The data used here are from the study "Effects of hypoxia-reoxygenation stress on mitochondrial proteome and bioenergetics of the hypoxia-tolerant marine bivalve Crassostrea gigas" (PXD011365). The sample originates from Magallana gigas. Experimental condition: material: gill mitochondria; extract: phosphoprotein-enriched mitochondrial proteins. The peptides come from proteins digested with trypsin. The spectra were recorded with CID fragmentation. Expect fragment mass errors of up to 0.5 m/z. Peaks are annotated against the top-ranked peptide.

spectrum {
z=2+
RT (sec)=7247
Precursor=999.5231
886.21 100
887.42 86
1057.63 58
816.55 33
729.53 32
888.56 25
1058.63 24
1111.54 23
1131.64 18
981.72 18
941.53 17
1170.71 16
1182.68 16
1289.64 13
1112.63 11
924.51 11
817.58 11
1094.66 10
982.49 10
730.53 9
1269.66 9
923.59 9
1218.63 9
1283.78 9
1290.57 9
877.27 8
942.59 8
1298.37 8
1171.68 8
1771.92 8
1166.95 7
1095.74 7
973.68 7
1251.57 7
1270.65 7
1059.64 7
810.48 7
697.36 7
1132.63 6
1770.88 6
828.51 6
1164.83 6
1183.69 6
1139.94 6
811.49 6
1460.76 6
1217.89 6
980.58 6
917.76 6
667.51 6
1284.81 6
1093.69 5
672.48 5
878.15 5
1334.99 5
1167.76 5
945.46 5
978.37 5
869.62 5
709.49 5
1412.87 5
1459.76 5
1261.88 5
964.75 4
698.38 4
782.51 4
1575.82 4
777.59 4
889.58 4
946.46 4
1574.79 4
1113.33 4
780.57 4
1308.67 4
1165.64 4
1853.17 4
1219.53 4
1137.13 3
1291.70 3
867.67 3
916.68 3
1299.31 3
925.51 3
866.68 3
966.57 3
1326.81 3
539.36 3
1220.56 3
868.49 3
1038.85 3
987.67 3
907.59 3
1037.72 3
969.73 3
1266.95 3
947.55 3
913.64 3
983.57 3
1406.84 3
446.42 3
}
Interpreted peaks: 446.42 (y4) | 672.48 (y6 +PE) | 729.53 (y7 +G) | 816.55 (y8 +S) | 1057.63 (y11 +GIA) | 1170.71 (y12 +L) | 1283.78 (y13 +L) | 1412.87 (y14 +E) | 941.53 (b8) | 1111.54 (b10 +GI) | 1182.68 (b11 +A) | 1269.66 (b12 +S) | 1326.81 (b13 +G) | 697.36 (b6-H2O) | 810.48 (b7-H2O) | 923.59 (b8-H2O) | 924.51 (b8-NH3) | 980.58 (b9-H2O) | 1094.66 (b10-NH3) | 1251.57 (b12-H2O) | 1308.67 (b13-H2O) | 730.53 (y7 iso1) | 817.58 (y8 iso1) | 925.51 (b8-NH3 iso1) | 942.59 (b8 iso1) | 1058.63 (y11 iso1) | 1095.74 (b10-NH3 iso1) | 1112.63 (b10 iso1) | 1171.68 (y12 iso1) | 1183.69 (b11 iso1) | 1270.65 (b12 iso1) | 1284.81 (y13 iso1)
Rank 1: EVNDQELLGIASGPESVIK, 0.99
Modified residues: none
Monoisotopic mass: 1997.0317 Da
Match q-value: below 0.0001
Precursor neutral mass: 1997.032 Da
Order taken from the database: E1-Q5, G9-I10, P14-E15, S16-K19